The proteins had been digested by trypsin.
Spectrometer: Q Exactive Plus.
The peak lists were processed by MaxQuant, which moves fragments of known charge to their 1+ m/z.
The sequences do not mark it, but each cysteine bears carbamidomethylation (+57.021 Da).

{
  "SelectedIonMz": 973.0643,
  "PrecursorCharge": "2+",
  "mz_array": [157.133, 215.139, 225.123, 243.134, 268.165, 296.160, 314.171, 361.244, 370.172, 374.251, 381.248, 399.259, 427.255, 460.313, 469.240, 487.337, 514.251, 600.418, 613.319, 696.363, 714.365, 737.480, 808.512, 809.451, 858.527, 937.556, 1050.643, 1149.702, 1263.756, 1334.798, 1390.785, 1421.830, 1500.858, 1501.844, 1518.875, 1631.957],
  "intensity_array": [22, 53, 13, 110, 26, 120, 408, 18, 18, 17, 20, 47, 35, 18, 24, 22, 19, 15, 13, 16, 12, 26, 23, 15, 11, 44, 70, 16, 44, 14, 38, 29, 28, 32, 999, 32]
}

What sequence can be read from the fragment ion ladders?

The precursor ion (m/z 973.0643, charge 2+) has a neutral mass of 1944.114 Da.

Starting from water plus a proton (19.018), the y series reads from the C-terminus:
y? 374.251: +355.233 = a stretch of undetermined residues
y? 487.337: +113.086 = L/I
y? 600.418: +113.081 = L/I
y? 737.480: +137.062 = H
y? 808.512: +71.032 = A
y? 937.556: +129.044 = E
y? 1050.643: +113.087 = L/I
y? 1149.702: +99.059 = V
y? 1263.756: +114.054 = N
y? 1334.798: +71.042 = A
y? 1421.830: +87.032 = S
y? 1518.875: +97.045 = P
y? 1631.957: +113.082 = L/I
From the final y ion to the whole peptide (MH+): 313.16 = a stretch of undetermined residues

Starting from a proton (1.007), the b series reads from the N-terminus:
b2 243.134: +242.127 = possibly E + L/I, or K + N (order not shown)
b3 314.171: +71.037 = A
b4 427.255: +113.084 = L/I

Combined: [242.127 Da]ALPSANVLEAHLL[355.233 Da]. These steps give only the mass of each gap. L = Leu or Ile.

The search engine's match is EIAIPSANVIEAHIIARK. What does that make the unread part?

- EI: calculated 242.127, observed 242.127
- ARK: calculated 355.233, observed 355.233
Whole peptide: calculated 1944.116 Da, measured 1944.114.

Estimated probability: 99%
What each peak is: {"y3 +ARK": 374.25, "y4 +I": 487.34, "y5 +I": 600.42, "y6 +H": 737.48, "y7 +A": 808.51, "y8 +E": 937.56, "y9 +I": 1050.64, "y10 +V": 1149.70, "y11 +N": 1263.76, "y12 +A": 1334.80, "y13 +S": 1421.83, "y14 +P": 1518.88, "y15 +I": 1631.96, "b2 +EI": 243.13, "b3 +A": 314.17, "b4 +I": 427.26, "y14-H2O": 1500.86, "y14-NH3": 1501.84, "b2-H2O": 225.12, "b3-H2O": 296.16, "a2": 215.14, "a4": 399.26, "int(PSAN)": 370.17, "int(PSANV)": 469.24}